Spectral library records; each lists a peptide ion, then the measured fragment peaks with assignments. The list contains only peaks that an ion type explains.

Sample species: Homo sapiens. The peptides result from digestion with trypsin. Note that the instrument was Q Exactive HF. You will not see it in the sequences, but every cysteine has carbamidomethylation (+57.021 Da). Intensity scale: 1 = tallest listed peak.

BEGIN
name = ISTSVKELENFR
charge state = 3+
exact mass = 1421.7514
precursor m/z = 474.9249
m/z int assignment
120.081 0.23 imm. F
161.092 0.07 internal-ST-CO
171.076 0.09 internal-ST-H2O
173.128 0.44 a2
175.119 0.40 y1
189.087 0.22 internal-ST
201.123 0.20 b2
228.171 0.09 internal-VK
258.108 0.34 internal-STS-H2O
276.119 0.07 internal-STS
322.186 0.06 y2
419.200 0.07 y3-NH3
436.229 0.23 y3
468.251 0.44 y7^2
561.298 0.18 y9^2
565.275 0.33 y4
611.820 0.19 y10^2
646.828 0.06 y11-NH3^2
655.341 0.25 y11^2
678.357 0.60 y5
789.387 0.09 y6-H2O
807.396 1.00 y6
935.493 0.65 y7
1034.562 0.11 y8
1121.600 0.08 y9
END
How sure: 0.99

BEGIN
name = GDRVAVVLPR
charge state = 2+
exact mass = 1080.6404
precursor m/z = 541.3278
m/z int assignment
112.087 0.06 imm. R-NH3
158.092 0.08 y1-NH3
173.056 0.10 b2
175.118 0.40 y1
255.145 0.57 y2-NH3
270.182 0.06 internal-VAV
272.172 0.21 y2
312.130 0.30 b3-NH3
329.156 0.13 b3
385.253 0.08 y3
446.788 0.08 y8-NH3^2
455.302 1.00 y8^2
482.234 0.09 b5-NH3
484.324 0.20 y4
532.323 0.08 parent-H2O^2
583.390 0.22 y5
598.329 0.21 b6
654.430 0.55 y6
669.403 0.06 a7
697.399 0.34 b7
753.497 0.33 y7
782.486 0.25 a8
810.479 0.32 b8
END
How sure: 0.99

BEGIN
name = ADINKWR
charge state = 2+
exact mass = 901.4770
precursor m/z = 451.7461
m/z int assignment
175.119 1.00 y1
187.072 0.14 b2
302.171 0.10 y4^2
361.196 0.14 y2
489.296 0.18 y3
586.312 0.12 y4-NH3
603.336 0.58 y4
716.421 0.15 y5
END
How sure: 0.99

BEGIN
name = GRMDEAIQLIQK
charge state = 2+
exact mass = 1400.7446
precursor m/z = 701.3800
m/z int assignment
101.071 0.17 imm. Q
129.103 1.00 y1-H2O
130.086 0.22 y1-NH3
147.112 0.28 y1
257.161 0.23 y2-H2O
258.144 0.25 y2-NH3
660.274 0.24 b6
773.357 0.23 b7
986.505 0.22 a9
1014.497 0.56 b9
1127.584 0.57 b10
END
How sure: 0.99